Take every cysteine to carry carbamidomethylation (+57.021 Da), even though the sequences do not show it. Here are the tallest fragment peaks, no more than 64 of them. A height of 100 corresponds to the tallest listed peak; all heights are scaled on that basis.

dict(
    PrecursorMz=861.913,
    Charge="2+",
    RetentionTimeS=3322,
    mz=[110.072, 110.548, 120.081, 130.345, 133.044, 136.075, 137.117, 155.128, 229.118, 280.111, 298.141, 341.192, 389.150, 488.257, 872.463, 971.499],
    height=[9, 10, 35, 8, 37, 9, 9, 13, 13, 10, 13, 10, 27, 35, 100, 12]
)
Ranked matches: {"IDCFSEVPTSVFGEK(+8.01)": "highly likely, 90%"}
Formula: C70[13C]6H115N15[15N]2O26S; Intensity explained: 80%; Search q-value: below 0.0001; Measured neutral mass: 1721.811 Da; Stretches of unproven order: I1-D2, F4-V7, P8-V11, G13-E14
Ions assigned: 120.08 = immonium F | 133.04 = immonium C(cam) | 137.12 = y1-H2O | 155.13 = y1 | 229.12 = b2 | 341.19 = y3 | 389.15 = b3 | 488.26 = y4 | 872.46 = y8

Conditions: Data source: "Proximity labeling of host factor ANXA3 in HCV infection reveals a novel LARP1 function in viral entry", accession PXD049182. SILAC-labeled Huh7.5 cells, biotin labeling, streptavidin pull-down of mixed light/heavy lysates, SDS-PAGE and in-gel trypsin digestion; nanoAcquity C18 60 min gradient, Q Exactive DDA top15 HCD. Sample conditions: organism: Homo sapiens; hepatitis C virus; strain: Huh7.5; material: cell lysate streptavidin pull-down; extract: biotinylated proteins, streptavidin enrichment, in-gel trypsin digest. Proteins were cut into peptides with trypsin. How were the spectra acquired? On Q Exactive, using HCD.